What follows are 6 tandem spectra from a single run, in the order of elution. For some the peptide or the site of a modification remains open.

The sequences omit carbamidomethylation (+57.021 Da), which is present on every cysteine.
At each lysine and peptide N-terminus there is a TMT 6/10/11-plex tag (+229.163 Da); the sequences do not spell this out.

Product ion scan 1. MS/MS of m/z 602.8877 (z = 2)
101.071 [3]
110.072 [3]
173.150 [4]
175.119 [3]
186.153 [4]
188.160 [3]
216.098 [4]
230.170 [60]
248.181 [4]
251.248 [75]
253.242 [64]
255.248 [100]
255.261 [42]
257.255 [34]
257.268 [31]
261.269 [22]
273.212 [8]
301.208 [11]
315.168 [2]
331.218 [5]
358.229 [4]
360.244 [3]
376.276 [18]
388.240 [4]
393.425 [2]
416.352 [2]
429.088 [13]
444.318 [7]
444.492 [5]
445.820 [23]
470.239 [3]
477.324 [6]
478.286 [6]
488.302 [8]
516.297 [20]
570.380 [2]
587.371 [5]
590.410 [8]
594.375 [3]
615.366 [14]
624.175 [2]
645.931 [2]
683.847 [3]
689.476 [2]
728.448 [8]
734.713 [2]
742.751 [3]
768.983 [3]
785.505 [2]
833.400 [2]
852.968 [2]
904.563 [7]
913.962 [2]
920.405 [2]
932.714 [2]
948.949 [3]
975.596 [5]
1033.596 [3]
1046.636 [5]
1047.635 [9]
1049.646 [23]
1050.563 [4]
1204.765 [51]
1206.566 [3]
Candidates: {"ASQVLTK": "85%"}
Explained intensity: 30%
Precursor neutral mass: 1203.761 Da
Fragment matches: 376.276: y1+; 477.324: y2+; 590.410: y3+; 689.476: y4+; 904.563: y6+; 301.208: b1+; 388.240: b2+; 516.297: b3+; 615.366: b4+; 728.448: b5+; 273.212: a1+; 360.244: a2+; 488.302: a3+; 587.371: a4+; 594.375: p-NH3++; 1204.765: p+; 101.071: immonium Q; 230.170: whole tag

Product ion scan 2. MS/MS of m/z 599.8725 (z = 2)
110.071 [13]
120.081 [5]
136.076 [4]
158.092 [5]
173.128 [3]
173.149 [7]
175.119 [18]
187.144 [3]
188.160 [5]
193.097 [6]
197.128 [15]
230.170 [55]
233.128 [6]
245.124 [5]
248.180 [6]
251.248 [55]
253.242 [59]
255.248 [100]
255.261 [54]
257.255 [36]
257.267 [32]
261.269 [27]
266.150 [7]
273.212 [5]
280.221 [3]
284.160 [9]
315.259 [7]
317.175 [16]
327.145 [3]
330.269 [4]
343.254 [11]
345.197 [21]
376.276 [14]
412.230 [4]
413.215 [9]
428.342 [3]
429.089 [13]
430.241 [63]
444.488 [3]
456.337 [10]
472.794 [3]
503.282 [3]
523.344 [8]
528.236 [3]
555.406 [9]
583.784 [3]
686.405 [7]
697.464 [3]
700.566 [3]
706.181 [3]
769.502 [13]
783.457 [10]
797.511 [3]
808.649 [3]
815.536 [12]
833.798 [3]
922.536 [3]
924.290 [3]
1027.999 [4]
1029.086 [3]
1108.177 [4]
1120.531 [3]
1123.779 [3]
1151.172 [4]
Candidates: {"LLVVDPASR": "60%"}
Precursor neutral mass: 1197.730 Da
Fragment matches: 175.119: y1+; 430.241: y4+; 343.254: b1+; 456.337: b2+; 555.406: b3+; 769.502: b5+; 158.092: y1-NH3+; 245.124: y2-NH3+; 412.230: y4-H2O+; 413.215: y4-NH3+; 528.236: y5-NH3+; 315.259: a1+; 428.342: a2+; 230.170: whole tag

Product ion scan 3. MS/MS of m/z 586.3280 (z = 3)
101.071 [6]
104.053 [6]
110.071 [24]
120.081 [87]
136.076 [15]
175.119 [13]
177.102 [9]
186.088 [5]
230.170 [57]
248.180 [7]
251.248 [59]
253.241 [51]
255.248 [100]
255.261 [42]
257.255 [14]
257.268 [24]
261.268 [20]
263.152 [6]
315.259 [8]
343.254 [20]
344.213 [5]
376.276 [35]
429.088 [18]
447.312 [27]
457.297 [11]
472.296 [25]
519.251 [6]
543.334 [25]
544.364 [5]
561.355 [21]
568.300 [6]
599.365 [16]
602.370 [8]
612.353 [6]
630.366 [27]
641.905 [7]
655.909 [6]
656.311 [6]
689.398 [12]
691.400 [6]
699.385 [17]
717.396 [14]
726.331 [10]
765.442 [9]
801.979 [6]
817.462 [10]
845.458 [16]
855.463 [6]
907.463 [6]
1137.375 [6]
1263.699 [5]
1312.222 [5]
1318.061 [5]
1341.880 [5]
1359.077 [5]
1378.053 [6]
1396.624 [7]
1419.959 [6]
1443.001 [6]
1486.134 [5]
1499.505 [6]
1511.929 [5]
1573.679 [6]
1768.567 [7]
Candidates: {"IEASSQFGFNAK": "99%"}
Explained intensity: 42%
Taxon: Cyprinodon variegatus
Precursor neutral mass: 1755.962 Da
Fragment matches: 376.276: y1+; 447.312: y2+; 561.355: y3+; 765.442: y5+; 343.254: b1+; 472.296: b2+; 543.334: b3+; 630.366: b4+; 717.396: b5+; 845.458: b6+; 691.400: y4-NH3+; 612.353: b4-H2O+; 699.385: b5-H2O+; 315.259: a1+; 602.370: a4+; 689.398: a5+; 817.462: a6+; 101.071: immonium Q; 120.081: immonium F; 230.170: whole tag

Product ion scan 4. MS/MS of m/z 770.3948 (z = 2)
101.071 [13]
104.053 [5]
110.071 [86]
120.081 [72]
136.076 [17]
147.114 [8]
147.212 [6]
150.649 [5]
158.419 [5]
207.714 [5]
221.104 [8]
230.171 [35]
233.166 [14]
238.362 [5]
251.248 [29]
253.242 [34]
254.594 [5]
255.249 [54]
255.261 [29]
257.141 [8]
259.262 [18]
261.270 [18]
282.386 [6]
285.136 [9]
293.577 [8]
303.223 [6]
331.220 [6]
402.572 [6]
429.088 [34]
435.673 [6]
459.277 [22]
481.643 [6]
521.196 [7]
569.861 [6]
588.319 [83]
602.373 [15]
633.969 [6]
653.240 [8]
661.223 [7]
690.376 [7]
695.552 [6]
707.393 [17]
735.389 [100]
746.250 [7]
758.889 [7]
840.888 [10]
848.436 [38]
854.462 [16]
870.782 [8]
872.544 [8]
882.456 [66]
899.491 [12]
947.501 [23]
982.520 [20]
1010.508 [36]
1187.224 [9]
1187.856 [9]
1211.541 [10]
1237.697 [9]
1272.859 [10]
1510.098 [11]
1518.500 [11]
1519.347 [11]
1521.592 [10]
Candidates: {"TQEFFQHFLN": "35%"}
Precursor neutral mass: 1538.775 Da
Fragment matches: 331.220: b1+; 459.277: b2+; 588.319: b3+; 735.389: b4+; 882.456: b5+; 1010.508: b6+; 303.223: a1+; 707.393: a4+; 854.462: a5+; 982.520: a6+; 257.141: internal HF-CO; 285.136: internal HF; 101.071: immonium Q; 110.071: immonium H; 120.081: immonium F; 230.171: whole tag

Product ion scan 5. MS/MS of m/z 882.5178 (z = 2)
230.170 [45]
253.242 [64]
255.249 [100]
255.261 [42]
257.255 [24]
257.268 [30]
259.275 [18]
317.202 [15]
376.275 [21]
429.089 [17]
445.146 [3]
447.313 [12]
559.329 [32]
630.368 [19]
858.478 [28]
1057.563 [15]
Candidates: {"SLEALDQALFAK": "95%"}
Explained intensity: 36%
Taxon: Cyprinodon variegatus
Precursor neutral mass: 1763.021 Da
Fragment matches: 376.275: y1+; 447.313: y2+; 317.202: b1+; 559.329: b3+; 630.368: b4+; 858.478: b6+; 230.170: whole tag

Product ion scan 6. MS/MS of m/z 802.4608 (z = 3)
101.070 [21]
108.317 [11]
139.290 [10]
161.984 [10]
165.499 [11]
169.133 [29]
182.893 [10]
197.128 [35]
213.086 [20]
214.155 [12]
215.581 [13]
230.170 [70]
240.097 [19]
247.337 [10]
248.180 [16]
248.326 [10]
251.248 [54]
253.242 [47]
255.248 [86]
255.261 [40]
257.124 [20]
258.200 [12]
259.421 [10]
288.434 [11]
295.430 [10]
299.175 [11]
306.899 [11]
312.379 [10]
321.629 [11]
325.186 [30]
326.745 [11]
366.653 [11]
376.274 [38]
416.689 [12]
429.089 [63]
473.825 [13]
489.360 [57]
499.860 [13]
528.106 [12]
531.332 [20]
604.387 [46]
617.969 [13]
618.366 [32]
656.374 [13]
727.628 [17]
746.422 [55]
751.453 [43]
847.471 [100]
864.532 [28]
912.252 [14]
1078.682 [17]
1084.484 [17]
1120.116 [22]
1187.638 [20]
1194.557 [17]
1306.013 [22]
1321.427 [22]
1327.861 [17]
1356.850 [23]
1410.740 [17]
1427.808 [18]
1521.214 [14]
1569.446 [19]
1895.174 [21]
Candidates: {"LSTSQTPVQQLELFDLK": "98%"}
Explained intensity: 35%
Taxon: Cyprinodon variegatus
Precursor neutral mass: 2404.361 Da
Fragment matches: 376.274: y1+; 489.360: y2+; 604.387: y3+; 751.453: y4+; 864.532: y5+; 531.332: b3+; 618.366: b4+; 746.422: b5+; 847.471: b6+; 325.186: internal PVQ; 101.070: immonium Q; 230.170: whole tag

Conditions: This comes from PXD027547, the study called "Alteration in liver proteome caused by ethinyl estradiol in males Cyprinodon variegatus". The sample comes from Cyprinodon variegatus. The sample: run type: fraction series; material: liver; sex: male; TMT mix: 5 ethinyl estradiol 100 ng/L pools and 5 solvent control (DMSO) pools; time: 7 days exposure. The digest was prepared with trypsin. Mass spectrometer: LTQ Orbitrap Elite.